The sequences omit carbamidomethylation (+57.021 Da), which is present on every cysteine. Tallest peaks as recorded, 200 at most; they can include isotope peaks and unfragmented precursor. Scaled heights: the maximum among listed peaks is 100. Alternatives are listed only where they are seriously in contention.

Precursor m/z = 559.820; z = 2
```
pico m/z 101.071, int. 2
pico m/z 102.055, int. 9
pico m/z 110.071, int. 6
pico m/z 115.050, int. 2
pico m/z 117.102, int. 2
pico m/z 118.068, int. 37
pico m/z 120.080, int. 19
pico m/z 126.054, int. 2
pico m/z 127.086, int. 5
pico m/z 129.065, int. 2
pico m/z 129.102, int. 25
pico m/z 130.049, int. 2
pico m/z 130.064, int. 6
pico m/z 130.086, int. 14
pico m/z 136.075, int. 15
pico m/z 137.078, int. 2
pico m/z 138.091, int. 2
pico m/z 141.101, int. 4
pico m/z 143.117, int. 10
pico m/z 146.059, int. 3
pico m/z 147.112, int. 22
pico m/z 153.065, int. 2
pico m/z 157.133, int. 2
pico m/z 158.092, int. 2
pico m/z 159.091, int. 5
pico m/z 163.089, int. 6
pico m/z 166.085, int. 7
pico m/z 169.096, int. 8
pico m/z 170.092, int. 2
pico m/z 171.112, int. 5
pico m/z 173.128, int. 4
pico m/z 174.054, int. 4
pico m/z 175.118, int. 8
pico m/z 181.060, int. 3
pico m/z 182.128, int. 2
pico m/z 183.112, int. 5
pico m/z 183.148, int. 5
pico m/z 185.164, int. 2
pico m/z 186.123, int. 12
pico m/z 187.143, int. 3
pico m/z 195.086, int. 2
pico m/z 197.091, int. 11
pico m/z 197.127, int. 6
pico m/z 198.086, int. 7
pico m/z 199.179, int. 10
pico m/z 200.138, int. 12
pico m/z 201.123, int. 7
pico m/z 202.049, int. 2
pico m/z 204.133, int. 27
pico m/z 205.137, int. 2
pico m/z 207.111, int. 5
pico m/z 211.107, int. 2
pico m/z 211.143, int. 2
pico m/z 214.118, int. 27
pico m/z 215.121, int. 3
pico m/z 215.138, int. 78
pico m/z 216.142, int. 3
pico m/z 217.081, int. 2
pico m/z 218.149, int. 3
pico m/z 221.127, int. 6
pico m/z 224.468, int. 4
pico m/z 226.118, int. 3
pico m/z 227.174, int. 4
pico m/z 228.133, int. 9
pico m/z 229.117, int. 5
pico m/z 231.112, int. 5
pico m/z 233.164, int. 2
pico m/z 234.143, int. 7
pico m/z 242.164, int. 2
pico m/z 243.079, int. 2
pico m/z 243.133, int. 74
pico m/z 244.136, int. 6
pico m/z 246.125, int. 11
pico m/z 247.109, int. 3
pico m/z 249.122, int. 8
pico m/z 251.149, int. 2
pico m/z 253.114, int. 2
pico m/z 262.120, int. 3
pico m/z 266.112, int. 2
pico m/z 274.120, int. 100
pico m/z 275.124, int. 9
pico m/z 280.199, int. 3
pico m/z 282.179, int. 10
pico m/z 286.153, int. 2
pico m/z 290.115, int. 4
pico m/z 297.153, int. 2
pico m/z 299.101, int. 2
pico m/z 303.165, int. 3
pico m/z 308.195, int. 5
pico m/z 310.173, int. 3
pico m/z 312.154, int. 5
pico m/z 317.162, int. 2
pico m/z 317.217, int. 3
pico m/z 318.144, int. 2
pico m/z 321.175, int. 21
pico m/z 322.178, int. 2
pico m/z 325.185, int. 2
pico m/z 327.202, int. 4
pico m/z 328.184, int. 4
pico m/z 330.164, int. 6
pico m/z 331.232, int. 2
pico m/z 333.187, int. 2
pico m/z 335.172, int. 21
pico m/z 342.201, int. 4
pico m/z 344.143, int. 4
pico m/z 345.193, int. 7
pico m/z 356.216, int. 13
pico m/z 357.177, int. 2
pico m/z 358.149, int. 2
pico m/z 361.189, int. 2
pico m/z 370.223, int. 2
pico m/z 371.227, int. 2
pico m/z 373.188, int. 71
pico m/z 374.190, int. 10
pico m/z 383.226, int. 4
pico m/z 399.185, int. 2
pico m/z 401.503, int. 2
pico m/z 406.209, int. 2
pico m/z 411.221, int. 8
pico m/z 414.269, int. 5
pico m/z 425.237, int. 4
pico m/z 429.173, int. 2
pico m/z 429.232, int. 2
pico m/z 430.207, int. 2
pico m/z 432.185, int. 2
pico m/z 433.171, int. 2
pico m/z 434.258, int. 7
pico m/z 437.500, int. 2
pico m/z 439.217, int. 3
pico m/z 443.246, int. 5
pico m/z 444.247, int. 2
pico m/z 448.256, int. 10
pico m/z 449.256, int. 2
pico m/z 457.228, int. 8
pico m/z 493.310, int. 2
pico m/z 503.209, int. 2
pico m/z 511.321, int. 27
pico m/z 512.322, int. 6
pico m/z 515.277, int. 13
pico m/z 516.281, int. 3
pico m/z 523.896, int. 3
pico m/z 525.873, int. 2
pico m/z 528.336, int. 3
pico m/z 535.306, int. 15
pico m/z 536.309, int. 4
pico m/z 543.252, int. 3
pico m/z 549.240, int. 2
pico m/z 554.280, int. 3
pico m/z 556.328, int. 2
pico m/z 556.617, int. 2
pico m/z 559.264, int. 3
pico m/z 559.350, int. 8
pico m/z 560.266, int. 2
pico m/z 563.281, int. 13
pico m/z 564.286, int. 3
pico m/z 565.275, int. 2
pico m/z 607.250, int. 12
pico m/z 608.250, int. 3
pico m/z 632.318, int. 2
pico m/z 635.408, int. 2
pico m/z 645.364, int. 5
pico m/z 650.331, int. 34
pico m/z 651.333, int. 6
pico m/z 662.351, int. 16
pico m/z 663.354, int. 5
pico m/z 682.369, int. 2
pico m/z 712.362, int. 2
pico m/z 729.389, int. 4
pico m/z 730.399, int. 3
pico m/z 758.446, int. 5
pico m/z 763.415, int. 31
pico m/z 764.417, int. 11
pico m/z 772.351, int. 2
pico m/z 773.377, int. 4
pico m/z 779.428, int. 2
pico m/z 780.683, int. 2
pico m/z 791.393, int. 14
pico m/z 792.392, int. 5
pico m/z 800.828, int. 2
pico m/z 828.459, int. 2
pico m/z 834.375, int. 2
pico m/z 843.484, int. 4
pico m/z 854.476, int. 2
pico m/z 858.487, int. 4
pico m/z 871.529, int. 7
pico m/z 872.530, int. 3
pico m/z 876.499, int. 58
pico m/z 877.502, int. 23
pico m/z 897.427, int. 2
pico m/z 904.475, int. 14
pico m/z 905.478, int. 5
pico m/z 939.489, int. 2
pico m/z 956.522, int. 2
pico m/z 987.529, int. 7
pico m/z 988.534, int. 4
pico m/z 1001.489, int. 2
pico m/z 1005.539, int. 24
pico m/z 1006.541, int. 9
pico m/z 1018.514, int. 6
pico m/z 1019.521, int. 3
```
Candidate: IELLDTLSSK (0.99)
Monoisotopic mass: 1117.6231 Da
Share of listed intensity explained: 35%
Order not fixed by the main ion series: none
Peak labels: 147.112 (y1); 234.143 (y2); 321.175 (y3); 434.258 (y4); 535.306 (y5); 650.331 (y6); 763.415 (y7); 876.499 (y8); 1005.539 (y9); 243.133 (b2); 356.216 (b3); 129.102 (y1-H2O); 130.086 (y1-NH3); 303.165 (y3-H2O); 632.318 (y6-H2O); 858.487 (y8-H2O); 987.529 (y9-H2O); 215.138 (a2); 312.154 (internal LDT-H2O); 330.164 (internal LDT); 342.201 (internal LLD); 443.246 (internal LLDT); 102.055 (imm(E)); 216.142 (a2+i); 244.136 (b2+i); 322.178 (y3+i); 444.247 (internal LLDT+i); 536.309 (y5+i); 651.333 (y6+i); 764.417 (y7+i); 877.502 (y8+i); 988.534 (y9-H2O+i); 1006.541 (y9+i)
Probably mixed in: VNLEVDIMGK/2 at m/z 559.30, with 204.133 (y2); 214.118 (b2); 327.202 (b3); 335.172 (y3); 448.256 (y4); 563.281 (y5); 662.351 (y6); 791.393 (y7); 904.475 (y8); 1018.514 (y9)

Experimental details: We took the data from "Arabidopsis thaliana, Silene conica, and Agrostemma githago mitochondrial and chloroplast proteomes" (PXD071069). Conditions of this sample: organism: Arabidopsis thaliana; strain: Col-0; material: purified chloroplasts from rosette leaves; time: about 9 weeks after sowing; medium: potting mix, short day (10 h light); extract: PreOmics iST lysis, S-trap tryptic digest. The peptides come from proteins digested with trypsin. Note that the data were acquired on Q Exactive HF with HCD fragmentation.